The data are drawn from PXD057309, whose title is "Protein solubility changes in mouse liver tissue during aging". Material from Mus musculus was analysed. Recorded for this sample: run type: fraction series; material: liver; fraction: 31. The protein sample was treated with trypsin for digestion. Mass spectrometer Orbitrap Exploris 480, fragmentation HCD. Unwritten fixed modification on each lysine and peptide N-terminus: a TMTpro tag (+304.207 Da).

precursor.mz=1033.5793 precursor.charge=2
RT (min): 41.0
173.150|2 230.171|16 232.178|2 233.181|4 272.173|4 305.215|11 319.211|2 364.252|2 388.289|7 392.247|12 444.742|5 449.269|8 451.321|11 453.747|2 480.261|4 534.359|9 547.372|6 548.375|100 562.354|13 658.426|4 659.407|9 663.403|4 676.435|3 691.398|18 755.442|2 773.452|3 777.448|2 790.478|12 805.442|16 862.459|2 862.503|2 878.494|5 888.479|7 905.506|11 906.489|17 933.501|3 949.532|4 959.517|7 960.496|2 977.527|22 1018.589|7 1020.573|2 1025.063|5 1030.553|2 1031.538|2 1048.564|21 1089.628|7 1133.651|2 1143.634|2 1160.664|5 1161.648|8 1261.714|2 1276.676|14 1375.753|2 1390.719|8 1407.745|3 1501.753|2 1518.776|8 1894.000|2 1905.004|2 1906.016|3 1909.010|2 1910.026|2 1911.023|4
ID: SGLENTAALDNQPK
Posterior probability: 0.99
PTMs: only the fixed ones
Elemental formula: C76[13C]14H150N20[15N]4O30
Monoisotopic mass: 2065.1301 Da
Explained intensity: 84%
Bonds covered: 13 of 13
Precursor neutral mass: 2065.144 Da
Order taken from the database: none
Fragment assignments:
- 548.375: y2
- 977.527: b7
- 1048.564: b8
- 691.398: b4
- 906.489: b6
- 805.442: b5
- 1276.676: b10
- 562.354: b3
- 790.478: y4
- 392.247: b1
- 451.321: y1
- 305.215: tag ion
- 905.506: y5
- 534.359: a3
- 659.407: y3-NH3
- 1161.648: b9
- 1390.719: b11
- 449.269: b2
- 1518.776: b12
- 959.517: b7-H2O
- 888.479: b6-H2O
- 1089.628: y7
- 1018.589: y6
- 878.494: a6
- 1025.063: precursor-NH3++
- 1160.664: y8
- 658.426: y3-H2O
- 663.403: a4
- 949.532: a7
- 773.452: y4-NH3
- 676.435: y3
- 777.448: a5
- 1030.553: b8-H2O
- 1261.714: y9
- 1020.573: a8
- 1031.538: b8-NH3
- 364.252: a1
- 1143.634: b9-H2O
- 1501.753: b12-NH3
- 1133.651: a9
- 1375.753: y10
- 960.496: b7-NH3